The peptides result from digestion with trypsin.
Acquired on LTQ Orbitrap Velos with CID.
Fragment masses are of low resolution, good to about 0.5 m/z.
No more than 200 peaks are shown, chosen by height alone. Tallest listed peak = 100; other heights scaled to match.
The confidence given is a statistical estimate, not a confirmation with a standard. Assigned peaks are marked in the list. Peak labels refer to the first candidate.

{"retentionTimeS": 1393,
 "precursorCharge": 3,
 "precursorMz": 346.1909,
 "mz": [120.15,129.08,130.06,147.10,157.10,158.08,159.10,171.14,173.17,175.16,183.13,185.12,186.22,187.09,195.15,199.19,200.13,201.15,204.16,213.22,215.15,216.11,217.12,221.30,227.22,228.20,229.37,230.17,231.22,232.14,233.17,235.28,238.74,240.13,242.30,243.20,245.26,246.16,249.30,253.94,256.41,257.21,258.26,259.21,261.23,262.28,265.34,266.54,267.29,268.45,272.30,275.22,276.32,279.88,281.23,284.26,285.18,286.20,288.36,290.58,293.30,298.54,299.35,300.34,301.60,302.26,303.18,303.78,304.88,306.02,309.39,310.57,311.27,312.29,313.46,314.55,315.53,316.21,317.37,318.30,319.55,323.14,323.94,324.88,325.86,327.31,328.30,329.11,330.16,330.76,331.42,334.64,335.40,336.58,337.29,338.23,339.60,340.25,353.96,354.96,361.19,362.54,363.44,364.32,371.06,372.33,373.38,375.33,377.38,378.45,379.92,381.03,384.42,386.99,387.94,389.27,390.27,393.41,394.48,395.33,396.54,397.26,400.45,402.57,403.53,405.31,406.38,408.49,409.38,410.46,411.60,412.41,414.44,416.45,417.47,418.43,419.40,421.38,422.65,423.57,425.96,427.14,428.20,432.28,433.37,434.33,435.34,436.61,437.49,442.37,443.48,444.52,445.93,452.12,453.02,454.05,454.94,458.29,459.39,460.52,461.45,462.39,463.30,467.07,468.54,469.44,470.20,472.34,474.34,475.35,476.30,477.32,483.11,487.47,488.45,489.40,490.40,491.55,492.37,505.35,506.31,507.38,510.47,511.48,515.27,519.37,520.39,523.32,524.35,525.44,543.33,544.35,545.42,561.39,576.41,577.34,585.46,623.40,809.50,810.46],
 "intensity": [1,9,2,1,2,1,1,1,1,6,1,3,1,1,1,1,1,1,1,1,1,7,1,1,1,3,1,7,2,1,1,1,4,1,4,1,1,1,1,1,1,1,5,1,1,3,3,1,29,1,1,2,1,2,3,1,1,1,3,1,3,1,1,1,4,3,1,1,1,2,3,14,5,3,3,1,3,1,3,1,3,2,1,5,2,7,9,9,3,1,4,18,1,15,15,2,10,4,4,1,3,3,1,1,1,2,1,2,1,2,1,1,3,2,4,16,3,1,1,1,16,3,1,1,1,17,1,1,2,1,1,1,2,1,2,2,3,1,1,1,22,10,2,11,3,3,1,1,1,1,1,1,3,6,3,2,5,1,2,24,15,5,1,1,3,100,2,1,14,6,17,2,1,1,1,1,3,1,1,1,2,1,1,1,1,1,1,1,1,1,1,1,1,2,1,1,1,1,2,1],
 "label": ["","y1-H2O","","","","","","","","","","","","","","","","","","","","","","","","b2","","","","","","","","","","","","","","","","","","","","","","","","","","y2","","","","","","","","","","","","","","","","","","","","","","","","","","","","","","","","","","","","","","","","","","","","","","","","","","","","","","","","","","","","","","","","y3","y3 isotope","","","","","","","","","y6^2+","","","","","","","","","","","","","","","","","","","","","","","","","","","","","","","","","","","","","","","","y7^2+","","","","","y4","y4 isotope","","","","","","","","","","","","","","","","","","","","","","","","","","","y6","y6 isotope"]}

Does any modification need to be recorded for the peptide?
No, none to report.

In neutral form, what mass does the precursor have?
Taking the proton mass 1.00728 off the m/z and then multiplying by 3 gives 1035.551 Da.

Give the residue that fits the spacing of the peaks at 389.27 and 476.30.
Observed difference: 87.03. Matching residue: serine (S). Residue mass: 87.03.

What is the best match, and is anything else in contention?
VKWFSNQK
Certainty: high, 99%

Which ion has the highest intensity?
Assignment for m/z 469.44: y7^2+, i.e. the last 7 residues (KWFSNQK), charge 2+.

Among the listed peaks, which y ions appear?
y2, y3, y4, y6 and y7.

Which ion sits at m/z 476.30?
It is y4 at m/z 476.30: the last 4 residues (SNQK), charge 1+.

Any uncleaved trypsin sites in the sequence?
Missed after K2; count 1.